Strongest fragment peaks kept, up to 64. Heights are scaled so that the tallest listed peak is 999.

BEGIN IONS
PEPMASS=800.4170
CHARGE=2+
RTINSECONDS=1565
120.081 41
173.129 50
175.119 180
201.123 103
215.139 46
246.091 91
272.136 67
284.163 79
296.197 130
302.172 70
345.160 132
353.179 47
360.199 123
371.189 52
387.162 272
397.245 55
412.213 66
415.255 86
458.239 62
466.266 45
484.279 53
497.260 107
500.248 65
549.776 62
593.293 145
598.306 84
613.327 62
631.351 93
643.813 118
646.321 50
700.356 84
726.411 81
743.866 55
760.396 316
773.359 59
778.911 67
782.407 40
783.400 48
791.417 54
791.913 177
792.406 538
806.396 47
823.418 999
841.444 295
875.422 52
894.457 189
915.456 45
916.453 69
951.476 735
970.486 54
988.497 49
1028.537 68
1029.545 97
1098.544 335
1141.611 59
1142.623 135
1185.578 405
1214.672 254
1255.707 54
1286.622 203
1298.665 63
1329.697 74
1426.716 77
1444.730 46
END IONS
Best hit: LSLTSFGAPQTHGQR (very strong)
Chemical formula: C69H110N22O22; Error: +1.8 ppm; Cleavages seen: 11 of 14; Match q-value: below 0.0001; Source protein: TonB-dependent receptor plug (Celly_1082, F0REV6); Location: 303-317; Taxon: Cellulophaga lytica; Precursor neutral mass: 1598.819 Da; Residues whose order the peaks leave open: L1-S2, P9-Q10, G13-Q14
Annotation: 120.081 imm(F); 173.129 a2; 175.119 y1; 201.123 b2; 215.139 int LT; 284.163 int SLT-H2O; 296.197 b3-H2O; 302.172 int SLT; 360.199 y3; 397.245 b4-H2O; 412.213 y7++; 415.255 b4; 484.279 b5-H2O; 497.260 y4; 549.776 y10++; 593.293 y11++; 598.306 y5; 631.351 b6-H2O; 643.813 y12++; 700.356 y13++; 791.417 p-H2O++; 806.396 y7-NH3; 823.418 y7; 894.457 y8; 951.476 y9; 1098.544 y10; 1185.578 y11; 1286.622 y12

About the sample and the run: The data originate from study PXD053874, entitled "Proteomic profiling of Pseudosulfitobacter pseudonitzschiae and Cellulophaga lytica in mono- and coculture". Organisms in this study: Cellulophaga lytica and Pseudosulfitobacter pseudonitzschiae. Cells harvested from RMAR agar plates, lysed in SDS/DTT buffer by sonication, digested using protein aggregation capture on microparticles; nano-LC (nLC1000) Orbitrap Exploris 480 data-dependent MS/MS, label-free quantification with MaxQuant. Sample details: material: cells from agar colonies; medium: RMAR agar (1.2% agar). Peptides were produced with trypsin as the protease. Mass spectrometer: Orbitrap Exploris 480. Fragmentation method: HCD.